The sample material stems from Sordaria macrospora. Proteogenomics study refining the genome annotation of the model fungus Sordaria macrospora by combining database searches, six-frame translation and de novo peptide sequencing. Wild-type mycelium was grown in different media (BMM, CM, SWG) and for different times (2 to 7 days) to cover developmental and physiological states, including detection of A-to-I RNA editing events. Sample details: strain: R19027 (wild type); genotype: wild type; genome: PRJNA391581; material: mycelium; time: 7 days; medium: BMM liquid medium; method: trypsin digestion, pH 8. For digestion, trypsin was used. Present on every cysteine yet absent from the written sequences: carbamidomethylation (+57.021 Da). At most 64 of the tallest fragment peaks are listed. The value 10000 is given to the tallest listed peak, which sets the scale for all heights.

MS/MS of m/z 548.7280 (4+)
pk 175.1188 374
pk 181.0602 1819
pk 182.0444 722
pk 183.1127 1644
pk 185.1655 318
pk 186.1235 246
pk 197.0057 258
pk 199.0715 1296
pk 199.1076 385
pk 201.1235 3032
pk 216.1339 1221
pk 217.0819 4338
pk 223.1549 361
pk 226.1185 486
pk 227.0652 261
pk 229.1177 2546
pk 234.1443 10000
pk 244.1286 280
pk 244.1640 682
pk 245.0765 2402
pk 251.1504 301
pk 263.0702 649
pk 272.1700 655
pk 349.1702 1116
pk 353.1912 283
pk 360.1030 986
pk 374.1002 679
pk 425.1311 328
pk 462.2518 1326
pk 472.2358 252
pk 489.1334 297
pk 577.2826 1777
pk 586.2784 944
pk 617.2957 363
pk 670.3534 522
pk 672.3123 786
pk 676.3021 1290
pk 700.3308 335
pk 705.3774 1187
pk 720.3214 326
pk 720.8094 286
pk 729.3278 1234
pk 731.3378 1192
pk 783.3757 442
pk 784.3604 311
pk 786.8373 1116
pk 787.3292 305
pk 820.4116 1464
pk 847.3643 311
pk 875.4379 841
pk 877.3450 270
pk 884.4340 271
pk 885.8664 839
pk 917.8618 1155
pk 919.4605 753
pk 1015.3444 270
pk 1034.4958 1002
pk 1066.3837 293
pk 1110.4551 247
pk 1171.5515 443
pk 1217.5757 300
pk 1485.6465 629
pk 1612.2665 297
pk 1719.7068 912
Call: IDEDM(ox)DNGDHDVDKDLDSK
Confidence in the match: 99%
Lower-ranked matches: nothing close
Elemental formula: C86H134N24O41S
Monoisotopic mass: 2190.8859 Da
Error: -1.4 ppm
Explained intensity: 69%
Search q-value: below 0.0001
Protein's organism: Sordaria macrospora
Matched peaks:
mz,ion
234.14,y2
349.17,y3
462.25,y4
577.28,y5
705.38,y6
353.19,y6++
820.41,y7
919.46,y8
1034.50,y9
1171.55,y10
586.28,y10++
672.31,y12++
729.33,y13++
786.84,y14++
1719.71,y15
917.86,y16++
229.12,b2
216.13,y2-H2O
720.32,y13-H2O++
720.81,y13-NH3++
885.87,y16-CH4SO++
201.12,a2
217.08,internal DE-CO
227.07,internal DE-H2O
244.13,internal DK
245.08,internal DE
263.07,internal DM(ox)
360.10,internal DED
472.24,internal DKDL